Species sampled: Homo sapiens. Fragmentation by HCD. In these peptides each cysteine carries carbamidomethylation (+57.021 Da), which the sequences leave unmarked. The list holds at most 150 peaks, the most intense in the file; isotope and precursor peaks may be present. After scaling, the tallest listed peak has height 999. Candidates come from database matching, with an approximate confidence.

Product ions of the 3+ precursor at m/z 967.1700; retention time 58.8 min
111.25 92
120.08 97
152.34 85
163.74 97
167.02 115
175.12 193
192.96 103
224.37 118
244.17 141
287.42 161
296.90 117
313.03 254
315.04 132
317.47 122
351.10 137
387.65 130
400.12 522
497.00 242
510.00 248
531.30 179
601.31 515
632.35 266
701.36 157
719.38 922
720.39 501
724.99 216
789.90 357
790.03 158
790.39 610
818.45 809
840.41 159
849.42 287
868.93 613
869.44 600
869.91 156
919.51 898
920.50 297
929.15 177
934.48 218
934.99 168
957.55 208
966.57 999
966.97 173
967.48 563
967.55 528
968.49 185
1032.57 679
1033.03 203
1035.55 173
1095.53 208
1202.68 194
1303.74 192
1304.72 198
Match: FLGPDAPSYFSLDSVTGILTVSTQLDR (confidence 0.90)
Molecular formula: C131H203N31O43
Calculated mass: 2898.4651 Da
Precursor mass error: +7.9 ppm
Explained intensity: 22%
Organism: Homo sapiens
Order taken from the database: F1-A6, P7-F10, S11-V15, T16-T20, Q24-D26
Marked peaks:
mz,ion
120.08,imm(F)
175.12,y1
531.30,y4
601.31,b6
632.35,y5
701.36,y6-H2O
719.38,y6
818.45,y7
1095.53,b10
1303.74,y12